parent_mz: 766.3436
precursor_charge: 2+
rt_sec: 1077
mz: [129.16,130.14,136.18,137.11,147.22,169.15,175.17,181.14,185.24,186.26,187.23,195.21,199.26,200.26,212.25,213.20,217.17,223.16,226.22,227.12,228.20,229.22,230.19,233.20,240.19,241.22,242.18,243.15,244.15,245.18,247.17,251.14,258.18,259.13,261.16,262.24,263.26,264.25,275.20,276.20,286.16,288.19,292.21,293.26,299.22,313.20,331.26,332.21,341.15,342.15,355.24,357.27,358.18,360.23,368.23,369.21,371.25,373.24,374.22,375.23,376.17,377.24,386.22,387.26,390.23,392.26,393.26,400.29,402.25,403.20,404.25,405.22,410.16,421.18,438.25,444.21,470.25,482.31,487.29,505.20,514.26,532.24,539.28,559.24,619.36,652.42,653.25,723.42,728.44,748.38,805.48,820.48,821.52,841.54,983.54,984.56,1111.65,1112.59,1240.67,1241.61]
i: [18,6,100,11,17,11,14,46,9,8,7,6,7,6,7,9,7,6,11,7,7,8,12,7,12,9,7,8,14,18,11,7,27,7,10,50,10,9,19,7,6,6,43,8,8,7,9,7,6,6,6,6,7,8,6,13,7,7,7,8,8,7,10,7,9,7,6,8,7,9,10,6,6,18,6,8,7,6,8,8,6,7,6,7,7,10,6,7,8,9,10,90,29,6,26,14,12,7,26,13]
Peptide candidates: {"YQEQYPAFQDSR": "99%"}
Intensity explained: 37%
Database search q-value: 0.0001
From protein: Alpha-soluble NSF attachment protein (552830, A0A7M7GZ79)
Position in protein: 226-237
Marked peaks:
y1 175.17
y2 262.24
y3 377.24
y4 505.20
y5 652.42
y6 723.42
y7 820.48
y8 983.54
y9 1111.65
y10 1240.67
b2 292.21
b3 421.18
y2-NH3 245.18
y3-NH3 360.23
y4-H2O 487.29
b2-NH3 275.20
b3-H2O 403.20
b3-NH3 404.25
b4-NH3 532.24
y7 M+1 821.52
y8 M+1 984.56
y9 M+1 1112.59
y10 M+1 1241.61

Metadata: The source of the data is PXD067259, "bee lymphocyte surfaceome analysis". Organism(s): Apis mellifera. Hemolymph hemocytes pelleted, washed with EDTA-DPBS or EDTA-ABC, cell-surface shaving with trypsin 1 h at 37°C, supernatant further digested 16 h, Omix tip cleanup; nano LC (uPAC column) on Orbitrap Exploris 240, 60 min DDA shotgun. Recorded for this sample: material: hemocytes; extract: cell-surface tryptic shaving peptides. Proteolytic enzyme: trypsin. Precursors were fragmented using HCD; instrument: Orbitrap Exploris 240. Fragment masses are of low resolution, good to about 0.5 m/z.